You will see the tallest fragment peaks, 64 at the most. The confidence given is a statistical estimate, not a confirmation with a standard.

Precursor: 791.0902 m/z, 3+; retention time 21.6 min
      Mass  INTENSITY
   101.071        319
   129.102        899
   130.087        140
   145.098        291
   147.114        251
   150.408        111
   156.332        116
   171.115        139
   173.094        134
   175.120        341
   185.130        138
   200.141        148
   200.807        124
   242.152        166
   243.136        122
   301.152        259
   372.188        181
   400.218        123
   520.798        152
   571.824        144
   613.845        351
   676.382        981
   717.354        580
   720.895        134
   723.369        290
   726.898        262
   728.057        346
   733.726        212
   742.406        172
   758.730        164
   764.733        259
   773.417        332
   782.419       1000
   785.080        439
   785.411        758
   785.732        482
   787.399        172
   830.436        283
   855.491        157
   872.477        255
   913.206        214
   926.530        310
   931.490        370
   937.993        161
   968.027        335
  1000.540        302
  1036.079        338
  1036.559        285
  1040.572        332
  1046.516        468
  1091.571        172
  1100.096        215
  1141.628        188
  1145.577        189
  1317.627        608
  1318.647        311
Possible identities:
  TAQAKELLAKGDVDTINEAVER (confidence 99%)
Mods: none
Formula: C100H171N29O37
Calculated monoisotopic mass: 2370.2391 Da
Explained intensity: 49%
Cleavages seen: 13 of 21
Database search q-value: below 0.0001
Protein match: UPF0735 ACT domain-containing protein DEACI_2608 (DEACI_2608, A0A8S0WPM4)
Position in protein: 23-44
Protein's organism: Acididesulfobacillus acetoxydans
Neutral mass: 2370.249 Da
Order taken from the database: T1-A2, K5-L7, G11-D12, N17-E21
Labelled peaks:
101.071	imm. Q
145.098	a2
171.115	AV internal
173.094	b2
175.120	y1
185.130	LA internal
200.141	AK internal
243.136	EL internal
301.152	b3
372.188	b4
400.218	KGDV internal
613.845	b12 2+
717.354	y6
720.895	b14 2+
723.369	y13 2+
733.726	y20 3+
742.406	b7
785.080	prec-H2O 3+
785.411	prec-NH3 3+
830.436	y7
855.491	b8
926.530	b9
931.490	y8
1000.540	y18 2+
1046.516	y9
1091.571	y20-NH3 2+
1100.096	y20 2+
1145.577	y10
1317.627	y12

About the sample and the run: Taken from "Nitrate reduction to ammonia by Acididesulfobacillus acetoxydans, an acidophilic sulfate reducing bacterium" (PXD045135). Species of origin: Acididesulfobacillus acetoxydans. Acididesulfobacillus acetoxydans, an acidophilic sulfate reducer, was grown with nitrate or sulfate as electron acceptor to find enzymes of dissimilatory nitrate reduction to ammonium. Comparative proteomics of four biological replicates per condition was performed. Sample details: strain: DSM 29876; material: cells; medium: anoxic basal medium with glycerol and yeast extract; time: mid-exponential phase; treatment: nitrate as electron acceptor (20 mM nitrate). Protease used: trypsin. Mass spectrometer Orbitrap Exploris 480, fragmentation HCD.